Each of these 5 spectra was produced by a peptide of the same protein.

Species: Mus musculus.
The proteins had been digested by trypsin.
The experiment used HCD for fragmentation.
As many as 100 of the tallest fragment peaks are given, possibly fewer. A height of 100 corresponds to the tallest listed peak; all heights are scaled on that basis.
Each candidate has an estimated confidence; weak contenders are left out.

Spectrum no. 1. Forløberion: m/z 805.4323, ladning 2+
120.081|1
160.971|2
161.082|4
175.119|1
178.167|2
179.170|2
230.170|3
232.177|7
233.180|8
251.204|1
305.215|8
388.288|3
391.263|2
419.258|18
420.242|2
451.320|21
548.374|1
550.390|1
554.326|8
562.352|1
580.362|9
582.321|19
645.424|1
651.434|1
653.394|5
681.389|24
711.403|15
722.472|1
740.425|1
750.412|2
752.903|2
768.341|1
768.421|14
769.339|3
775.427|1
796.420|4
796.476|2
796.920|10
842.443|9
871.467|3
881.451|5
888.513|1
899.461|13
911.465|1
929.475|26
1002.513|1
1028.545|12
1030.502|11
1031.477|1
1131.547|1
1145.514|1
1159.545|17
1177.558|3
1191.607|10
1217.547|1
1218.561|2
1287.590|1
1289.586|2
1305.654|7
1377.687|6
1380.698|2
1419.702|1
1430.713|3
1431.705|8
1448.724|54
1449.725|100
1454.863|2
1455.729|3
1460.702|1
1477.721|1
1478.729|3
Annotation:
mz,ion
451.320,y1
580.362,y2
711.403,y3
842.443,y4
929.475,y5
1028.545,y6
1191.607,y7
419.258,b1
582.321,b2
681.389,b3
768.421,b4
899.461,b5
1030.502,b6
1159.545,b7
562.352,y2-18
911.465,y5-18
750.412,b4-18
881.451,b5-18
391.263,a1
554.326,a2
653.394,a3
740.425,a4
871.467,a5
1002.513,a6
1131.547,a7
796.420,p-18^2
796.920,p-17^2
305.215,cleaved tag
Putative IDs:
1. (+304.21)-NYVSMMEK(+304.21) (99%)

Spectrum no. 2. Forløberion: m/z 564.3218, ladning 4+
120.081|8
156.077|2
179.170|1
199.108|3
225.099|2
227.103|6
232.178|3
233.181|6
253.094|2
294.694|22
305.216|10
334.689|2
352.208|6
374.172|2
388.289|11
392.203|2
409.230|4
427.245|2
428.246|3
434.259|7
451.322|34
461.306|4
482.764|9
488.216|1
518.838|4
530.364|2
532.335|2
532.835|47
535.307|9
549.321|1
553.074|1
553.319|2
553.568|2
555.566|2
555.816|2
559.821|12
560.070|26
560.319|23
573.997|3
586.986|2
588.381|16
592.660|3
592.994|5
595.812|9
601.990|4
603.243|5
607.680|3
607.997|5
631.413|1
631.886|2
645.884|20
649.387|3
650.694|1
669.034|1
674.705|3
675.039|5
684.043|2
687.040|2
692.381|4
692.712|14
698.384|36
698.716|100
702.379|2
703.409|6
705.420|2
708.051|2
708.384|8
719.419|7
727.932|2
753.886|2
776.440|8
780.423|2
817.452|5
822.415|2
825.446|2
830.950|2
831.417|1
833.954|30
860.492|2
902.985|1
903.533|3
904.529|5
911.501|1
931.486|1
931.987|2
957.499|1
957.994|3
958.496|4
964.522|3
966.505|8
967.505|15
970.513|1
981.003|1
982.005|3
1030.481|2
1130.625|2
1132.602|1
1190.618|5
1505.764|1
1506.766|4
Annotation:
mz,ion
451.322,y1
588.381,y2
294.694,y2^2
703.409,y3
352.208,y3^2
817.452,y4
409.230,y4^2
964.522,y5
482.764,y5^2
1190.618,y7
595.812,y7^2
860.492,y9^2
573.997,y9^3
607.680,y10^3
434.259,b1
535.307,b2
532.835,b4^2
645.884,b6^2
719.419,b7^2
776.440,b8^2
833.954,b9^2
601.990,b10^3
825.446,b9-17^2
559.821,p-18^4
560.070,p-17^4
199.108,int. TP
225.099,int. N(+0.98)H-28
227.103,int. PE
253.094,int. N(+0.98)H
374.172,int. PEF
488.216,int. PEFN
530.364,int. PK(+304.21)
603.243,int. PEFNN(+0.98)
631.413,int. TPK(+304.21)
903.533,int. PK(+304.21)PEF
120.081,F immonium
305.216,cleaved tag
560.319,p-17^4+i
Putative IDs:
1. (+304.21)-ETPK(+304.21)PEFNN(+0.98)HK(+304.21) (99%)

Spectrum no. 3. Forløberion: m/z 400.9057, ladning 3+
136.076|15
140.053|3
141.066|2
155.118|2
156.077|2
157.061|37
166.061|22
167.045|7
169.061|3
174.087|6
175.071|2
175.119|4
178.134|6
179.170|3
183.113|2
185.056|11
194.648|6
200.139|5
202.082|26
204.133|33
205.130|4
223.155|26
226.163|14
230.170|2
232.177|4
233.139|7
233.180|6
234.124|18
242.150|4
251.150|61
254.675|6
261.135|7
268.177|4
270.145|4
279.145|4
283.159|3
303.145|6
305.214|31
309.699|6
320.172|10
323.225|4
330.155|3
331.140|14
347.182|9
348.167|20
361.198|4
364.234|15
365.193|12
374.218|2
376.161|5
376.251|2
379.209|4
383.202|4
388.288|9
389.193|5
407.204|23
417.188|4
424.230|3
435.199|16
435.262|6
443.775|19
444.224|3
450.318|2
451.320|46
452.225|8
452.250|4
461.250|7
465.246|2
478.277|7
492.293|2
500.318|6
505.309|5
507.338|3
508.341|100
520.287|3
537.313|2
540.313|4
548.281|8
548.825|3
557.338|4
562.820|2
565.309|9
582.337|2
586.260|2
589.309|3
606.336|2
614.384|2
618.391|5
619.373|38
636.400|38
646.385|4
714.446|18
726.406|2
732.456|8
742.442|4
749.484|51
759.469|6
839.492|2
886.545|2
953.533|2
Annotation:
mz,ion
451.320,y1
226.163,y1^2
508.341,y2
254.675,y2^2
636.400,y3
749.484,y4
886.545,y5
443.775,y5^2
500.318,y6^2
557.338,y7^2
202.082,b2
452.225,b4
565.309,b5
283.159,b5^2
618.391,y3-18
619.373,y3-17
732.456,y4-17
435.262,y5-17^2
548.825,y7-17^2
185.056,b2-17
435.199,b4-17
548.281,b5-17
174.087,a2
424.230,a4
537.313,a5
223.155,int. IH-28
242.150,int. LQ
251.150,int. IH
364.234,int. IHL
365.193,int. NIH
379.209,int. HLQ
478.277,int. NIHL
492.293,int. IHLQ
305.214,cleaved tag
Putative IDs:
1. SNIHLQGK(+304.21) (99%)

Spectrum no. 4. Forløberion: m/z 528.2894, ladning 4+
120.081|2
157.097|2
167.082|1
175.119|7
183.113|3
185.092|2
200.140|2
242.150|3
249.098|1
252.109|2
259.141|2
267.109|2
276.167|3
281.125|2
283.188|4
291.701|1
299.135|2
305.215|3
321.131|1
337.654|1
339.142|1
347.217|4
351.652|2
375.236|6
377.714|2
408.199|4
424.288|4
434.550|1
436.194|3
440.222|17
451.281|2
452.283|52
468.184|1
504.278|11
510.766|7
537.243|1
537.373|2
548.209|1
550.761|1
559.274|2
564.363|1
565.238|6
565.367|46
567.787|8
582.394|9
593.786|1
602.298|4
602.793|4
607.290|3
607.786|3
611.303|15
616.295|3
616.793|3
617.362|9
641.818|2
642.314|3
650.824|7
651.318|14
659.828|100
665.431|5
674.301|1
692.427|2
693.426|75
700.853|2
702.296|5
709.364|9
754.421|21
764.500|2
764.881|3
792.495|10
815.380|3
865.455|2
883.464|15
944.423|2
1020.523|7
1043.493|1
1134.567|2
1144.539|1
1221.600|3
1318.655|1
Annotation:
mz,ion
175.119,y1
276.167,y2
375.236,y3
504.278,y4
617.362,y5
754.421,y6
377.714,y6^2
883.464,y7
1020.523,y8
510.766,y8^2
1134.567,y9
567.787,y9^2
1221.600,y10
611.303,y10^2
1318.655,y11
659.828,y11^2
440.222,y11^3
709.364,y12^2
452.283,b1
565.367,b2
693.426,b3
792.495,b4
259.141,y2-17
865.455,y7-18
559.274,y9-17^2
602.298,y10-18^2
602.793,y10-17^2
650.824,y11-18^2
651.318,y11-17^2
700.853,y12-17^2
764.881,y13-17^2
424.288,a1
537.373,a2
665.431,a3
764.500,a4
157.097,int. PS-28
167.082,int. PS-18
185.092,int. PS
242.150,int. LQ
249.098,int. HE-18
252.109,int. NH
267.109,int. HE
281.125,int. PSN-18
299.135,int. PSN
321.131,int. SNH-18
339.142,int. SNH
436.194,int. PSNH
468.184,int. SNHE
565.238,int. PSNHE
702.296,int. PSNHEH
120.081,F immonium
305.215,cleaved tag
Putative IDs:
1. (+304.21)-FLQVPSNHEHIEVTR (99%)

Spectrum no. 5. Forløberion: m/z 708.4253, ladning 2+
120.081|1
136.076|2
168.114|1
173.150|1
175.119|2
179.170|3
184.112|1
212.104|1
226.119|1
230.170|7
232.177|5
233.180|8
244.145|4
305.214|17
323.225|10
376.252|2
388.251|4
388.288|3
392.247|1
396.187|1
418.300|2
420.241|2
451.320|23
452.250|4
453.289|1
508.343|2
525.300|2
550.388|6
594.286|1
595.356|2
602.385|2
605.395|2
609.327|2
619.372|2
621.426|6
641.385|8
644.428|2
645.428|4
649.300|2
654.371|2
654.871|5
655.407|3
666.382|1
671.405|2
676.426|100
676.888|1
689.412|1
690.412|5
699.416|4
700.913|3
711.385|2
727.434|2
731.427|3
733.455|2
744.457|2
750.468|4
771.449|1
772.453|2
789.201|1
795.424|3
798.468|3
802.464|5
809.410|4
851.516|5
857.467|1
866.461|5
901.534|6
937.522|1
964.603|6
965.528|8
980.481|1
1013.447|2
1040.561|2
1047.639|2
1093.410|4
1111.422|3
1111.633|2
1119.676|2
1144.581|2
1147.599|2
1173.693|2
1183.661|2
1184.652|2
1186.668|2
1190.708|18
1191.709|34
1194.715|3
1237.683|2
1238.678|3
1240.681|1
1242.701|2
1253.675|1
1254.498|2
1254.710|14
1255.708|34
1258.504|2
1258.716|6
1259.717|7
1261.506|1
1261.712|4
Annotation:
mz,ion
451.320,y1
550.388,y2
621.426,y3
750.468,y4
851.516,y5
964.603,y6
452.250,b1
666.382,b3
795.424,b4
866.461,b5
965.528,b6
602.385,b3-64
731.427,b4-64
802.464,b5-64
901.534,b6-64
676.426,p-64^2
699.416,p-18^2
305.214,cleaved tag
Putative IDs:
1. (+304.21)-M(+15.99)LTEAVK(+304.21) (99%)

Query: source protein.
Ryanodine receptor 2 (Ryr2, E9Q401).